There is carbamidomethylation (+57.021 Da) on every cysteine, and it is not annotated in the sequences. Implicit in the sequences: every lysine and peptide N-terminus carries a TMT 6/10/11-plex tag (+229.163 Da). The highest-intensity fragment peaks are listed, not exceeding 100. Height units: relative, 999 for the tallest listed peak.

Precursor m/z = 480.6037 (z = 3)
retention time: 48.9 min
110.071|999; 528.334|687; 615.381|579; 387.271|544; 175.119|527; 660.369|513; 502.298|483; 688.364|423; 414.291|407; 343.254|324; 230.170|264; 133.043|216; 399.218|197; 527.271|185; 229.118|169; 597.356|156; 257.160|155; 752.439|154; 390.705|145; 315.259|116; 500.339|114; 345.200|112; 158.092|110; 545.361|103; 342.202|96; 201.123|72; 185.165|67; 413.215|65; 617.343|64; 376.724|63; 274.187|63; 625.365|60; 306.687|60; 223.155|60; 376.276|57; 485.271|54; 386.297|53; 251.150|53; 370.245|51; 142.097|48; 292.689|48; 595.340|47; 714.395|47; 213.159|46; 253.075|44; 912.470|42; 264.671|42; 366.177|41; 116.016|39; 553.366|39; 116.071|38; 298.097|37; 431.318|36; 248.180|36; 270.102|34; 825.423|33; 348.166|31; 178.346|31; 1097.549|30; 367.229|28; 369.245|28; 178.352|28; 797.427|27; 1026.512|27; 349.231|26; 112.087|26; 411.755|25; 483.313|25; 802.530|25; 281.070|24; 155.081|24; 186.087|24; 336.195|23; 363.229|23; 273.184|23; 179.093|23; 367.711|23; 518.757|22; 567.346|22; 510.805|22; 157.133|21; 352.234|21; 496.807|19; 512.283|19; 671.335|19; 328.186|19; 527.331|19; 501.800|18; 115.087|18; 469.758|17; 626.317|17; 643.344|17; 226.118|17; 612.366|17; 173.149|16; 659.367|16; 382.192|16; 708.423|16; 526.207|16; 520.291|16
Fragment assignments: 175.12 (y1 +R), 274.19 (y2 +V), 387.27 (y3 +L), 502.30 (y4 +D), 615.38 (y5 +L), 752.44 (y6 +H), 376.72 (y6²⁺), 912.47 (y7 +C), 1026.51 (y8 +N), 1097.55 (y9 +A), 343.25 (b1 +L), 414.29 (b2 +A), 528.33 (b3 +N), 688.36 (b4 +C), 825.42 (b5 +H), 413.22 (b5²⁺), 469.76 (b6²⁺ +L), 527.27 (b7²⁺ +D), 158.09 (y1-NH3), 257.16 (y2-NH3), 370.25 (y3-NH3), 485.27 (y4-NH3), 671.34 (b4-NH3), 518.76 (b7-NH3²⁺), 315.26 (a1), 386.30 (a2), 500.34 (a3), 660.37 (a4), 797.43 (a5), 185.17 (internal LV-CO), 186.09 (internal AN), 201.12 (internal LD-CO), 213.16 (internal LV), 223.16 (internal HL-CO), 229.12 (internal LD), 251.15 (internal HL), 270.10 (internal CH-CO), 298.10 (internal CH), 328.19 (internal DLV), 342.20 (internal LDL), 366.18 (internal HLD), 526.21 (internal CHLD), 110.07 (immonium H), 112.09 (immonium R-NH3), 133.04 (immonium C(cam)), 230.17 (intact tag)
Leading candidate: LANCHLDLVR
Conf.: 99%
Modified residues: only the fixed ones
Elemental formula: C59[13C]4H107N18[15N]O17S
Precursor mass error: -1.7 ppm
Explained intensity: 79%
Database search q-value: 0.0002
Precursor neutral mass: 1438.789 Da
Residues the ladder does not order: none
Likely interfering peptide: RPELPPTLMR (3+), giving 520.29 (y4), 612.37 (b3), 617.34 (y5), 714.40 (y6)

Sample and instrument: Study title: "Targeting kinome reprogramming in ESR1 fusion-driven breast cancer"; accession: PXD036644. Species in the dataset: Homo sapiens and Mus musculus. Sample details: material: patient-derived xenograft tumor; clinical group: ER-positive breast cancer; fraction: 05. Enzyme: trypsin. MS/MS on LTQ Orbitrap, fragmentation by HCD.